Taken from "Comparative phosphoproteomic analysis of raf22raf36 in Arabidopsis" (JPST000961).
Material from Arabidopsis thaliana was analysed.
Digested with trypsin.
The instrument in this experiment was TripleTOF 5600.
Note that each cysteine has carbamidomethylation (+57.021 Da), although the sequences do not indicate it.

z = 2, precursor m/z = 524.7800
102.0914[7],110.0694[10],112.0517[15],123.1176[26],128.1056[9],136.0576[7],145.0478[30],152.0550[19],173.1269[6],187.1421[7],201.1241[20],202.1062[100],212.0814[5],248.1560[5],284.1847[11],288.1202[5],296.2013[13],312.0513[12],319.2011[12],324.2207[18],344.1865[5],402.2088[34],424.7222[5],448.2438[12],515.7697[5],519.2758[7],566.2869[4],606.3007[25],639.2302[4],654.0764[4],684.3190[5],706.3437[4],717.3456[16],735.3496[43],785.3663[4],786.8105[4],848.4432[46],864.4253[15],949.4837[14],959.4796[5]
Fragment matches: y2 +TK at 248.1560; y3 +A at 319.2011; y4 +E at 448.2438; y5 +A at 519.2758; y6 +S at 606.3007; y7 +E at 735.3496; y8 +I at 848.4432; y8^2 at 424.7222; y9 +T at 949.4837; b2 +VT at 201.1241; y7-H2O at 717.3456; b3-H2O at 296.2013; a2 at 173.1269; precursor-H2O^2 at 515.7697; internal ESA at 288.1202
Proposed peptide: VTIESAEATK, almost certain
PTMs: none | Elemental formula: C44H77N11O18 | Monoisotopic mass: 1047.5448 Da | Precursor error: +0.6 ppm | Share of listed intensity explained: 39% | Bond coverage: 8 of 9 | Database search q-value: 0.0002 | Observed mass: 1047.545 Da | Order not shown by the fragments: T9-K10